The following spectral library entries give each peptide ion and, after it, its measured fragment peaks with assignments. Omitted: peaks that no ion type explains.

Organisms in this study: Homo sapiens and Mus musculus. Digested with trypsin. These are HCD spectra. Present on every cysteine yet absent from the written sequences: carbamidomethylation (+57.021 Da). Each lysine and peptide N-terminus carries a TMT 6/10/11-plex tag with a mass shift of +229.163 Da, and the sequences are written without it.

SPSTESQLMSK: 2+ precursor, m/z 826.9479
157.097=0.01 (int. PS-CO)
167.081=0.01 (int. PS-H2O)
185.091=0.02 (int. PS)
216.097=0.03 (int. SQ)
230.170=1.00 (whole tag)
231.098=0.01 (int. TE)
268.129=0.03 (int. PST-H2O)
286.139=0.02 (int. PST)
289.207=0.25 (a1)
317.202=0.47 (b1)
329.181=0.02 (int. SQL)
376.275=0.18 (y1)
415.184=0.05 (int. PSTE)
463.307=0.27 (y2)
473.293=0.03 (a3)
501.287=0.05 (b3)
502.215=0.02 (int. PSTES)
574.339=0.03 (a4)
594.347=0.26 (y3)
602.334=0.06 (b4)
630.273=0.05 (int. PSTESQ)
668.851=0.02 (y10²⁺)
703.382=0.05 (a5)
707.432=0.16 (y4)
731.377=0.14 (b5)
800.398=0.02 (b6-H2O)
817.943=0.09 (prec-H2O²⁺)
904.512=0.02 (y6-H2O)
918.468=0.06 (a7)
922.521=0.14 (y6)
928.457=0.03 (b7-H2O)
946.466=0.17 (b7)
1051.563=0.05 (y7)
1059.549=0.13 (b8)
1152.604=0.04 (y8)
1190.584=0.07 (b9)
1277.625=0.03 (b10)
1318.680=0.02 (y10-H2O)
1336.694=0.22 (y10)
Assignment confidence: 0.99